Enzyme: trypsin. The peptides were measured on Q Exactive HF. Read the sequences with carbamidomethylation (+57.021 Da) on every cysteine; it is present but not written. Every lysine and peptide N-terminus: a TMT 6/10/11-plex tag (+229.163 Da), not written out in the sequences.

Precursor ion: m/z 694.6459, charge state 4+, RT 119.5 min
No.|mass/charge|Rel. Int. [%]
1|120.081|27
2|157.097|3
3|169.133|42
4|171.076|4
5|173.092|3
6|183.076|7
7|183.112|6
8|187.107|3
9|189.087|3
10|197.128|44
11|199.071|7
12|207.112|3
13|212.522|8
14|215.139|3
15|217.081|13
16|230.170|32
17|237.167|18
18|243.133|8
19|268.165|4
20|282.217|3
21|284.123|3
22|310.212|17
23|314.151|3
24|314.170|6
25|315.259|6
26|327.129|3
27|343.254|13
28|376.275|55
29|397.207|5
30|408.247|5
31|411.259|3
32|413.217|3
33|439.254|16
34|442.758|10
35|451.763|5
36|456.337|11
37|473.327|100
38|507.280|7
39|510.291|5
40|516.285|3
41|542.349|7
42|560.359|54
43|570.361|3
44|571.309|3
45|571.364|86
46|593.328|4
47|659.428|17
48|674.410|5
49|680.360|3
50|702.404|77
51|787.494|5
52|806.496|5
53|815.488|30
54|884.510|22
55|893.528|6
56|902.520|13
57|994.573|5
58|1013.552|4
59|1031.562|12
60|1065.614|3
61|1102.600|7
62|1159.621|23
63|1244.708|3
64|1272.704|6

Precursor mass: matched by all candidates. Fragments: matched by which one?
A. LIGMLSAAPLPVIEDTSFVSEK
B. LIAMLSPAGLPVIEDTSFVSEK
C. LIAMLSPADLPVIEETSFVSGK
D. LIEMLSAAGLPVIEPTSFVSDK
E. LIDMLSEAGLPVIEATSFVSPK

LIDMLSEAGLPVIEATSFVSPK, choice E.

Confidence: 99%
Labelled peaks:
* 376.275 = y1 +K
* 473.327 = y2 +P
* 237.167 = y2^2
* 560.359 = y3 +S
* 659.428 = y4 +V
* 806.496 = y5 +F
* 893.528 = y6 +S
* 994.573 = y7 +T
* 1065.614 = y8 +A
* 343.254 = b1 +L
* 456.337 = b2 +I
* 571.364 = b3 +D
* 702.404 = b4 +M
* 815.488 = b5 +L
* 902.520 = b6 +S
* 1031.562 = b7 +E
* 1102.600 = b8 +A
* 1159.621 = b9 +G
* 1272.704 = b10 +L
* 542.349 = y3-18
* 884.510 = b6-18
* 1013.552 = b7-18
* 315.259 = a1
* 674.410 = a4
* 787.494 = a5
* 1244.708 = a10
* 169.133 = int. PV-28
* 171.076 = int. TS-18
* 173.092 = int. AT
* 187.107 = int. VS
* 189.087 = int. TS
* 197.128 = int. PV
* 199.071 = int. SE-18
* 215.139 = int. IE-28
* 217.081 = int. SE
* 243.133 = int. IE
* 268.165 = int. GLP
* 310.212 = int. LPV
* 314.170 = int. IEA
* 439.254 = int. PVIE
* 510.291 = int. PVIEA
* 120.081 = imm F
* 230.170 = cleaved tag